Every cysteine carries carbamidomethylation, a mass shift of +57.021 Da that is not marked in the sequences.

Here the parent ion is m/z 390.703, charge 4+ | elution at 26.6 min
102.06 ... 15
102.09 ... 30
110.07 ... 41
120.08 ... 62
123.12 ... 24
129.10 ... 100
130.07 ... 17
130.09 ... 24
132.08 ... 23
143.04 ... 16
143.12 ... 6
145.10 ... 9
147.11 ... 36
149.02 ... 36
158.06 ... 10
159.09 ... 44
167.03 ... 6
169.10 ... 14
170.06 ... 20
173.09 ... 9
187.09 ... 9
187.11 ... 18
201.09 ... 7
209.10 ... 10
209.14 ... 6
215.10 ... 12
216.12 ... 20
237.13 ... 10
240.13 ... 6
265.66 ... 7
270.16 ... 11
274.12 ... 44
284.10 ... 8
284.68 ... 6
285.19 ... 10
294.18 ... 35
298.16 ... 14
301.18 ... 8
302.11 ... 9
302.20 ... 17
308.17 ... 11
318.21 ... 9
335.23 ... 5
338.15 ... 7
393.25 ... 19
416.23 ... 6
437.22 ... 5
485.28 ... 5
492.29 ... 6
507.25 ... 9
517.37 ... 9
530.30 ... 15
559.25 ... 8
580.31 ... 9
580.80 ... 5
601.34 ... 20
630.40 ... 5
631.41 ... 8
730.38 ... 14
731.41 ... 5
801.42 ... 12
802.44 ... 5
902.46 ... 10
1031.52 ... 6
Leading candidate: VDWKETAEAHVFK - confident
Calculated mass: 1558.7780 Da
Matched intensity: 53%
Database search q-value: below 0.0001
Observed mass: 1558.783 Da
Stretches of unproven order: V1-D2
Peak labels: 129.10: y1-H2O, 120.08: imm F, 159.09: imm W, 110.07: imm H, 147.11: y1, 294.18: y2, 130.09: y1-NH3, 601.34: y5, 393.25: y3, 187.11: a2, 530.30: y4, 102.06: imm E, 730.38: y6, 215.10: b2, 801.42: y7, 308.17: internal-AHV, 902.46: y8, 580.31: y10^2+, 507.25: y9-H2O^2+, 301.18: y5^2+, 559.25: internal-DWKE, 338.15: internal-EAH, 265.66: y4^2+, 1031.52: y9

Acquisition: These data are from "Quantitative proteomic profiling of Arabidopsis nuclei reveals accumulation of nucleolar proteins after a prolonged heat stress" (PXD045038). The sample is from Arabidopsis thaliana. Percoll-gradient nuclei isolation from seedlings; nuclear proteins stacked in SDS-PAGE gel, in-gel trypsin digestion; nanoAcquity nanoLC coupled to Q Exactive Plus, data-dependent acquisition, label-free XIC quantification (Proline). Digestion protease: trypsin. Measurements were performed with Q Exactive Plus as the instrument.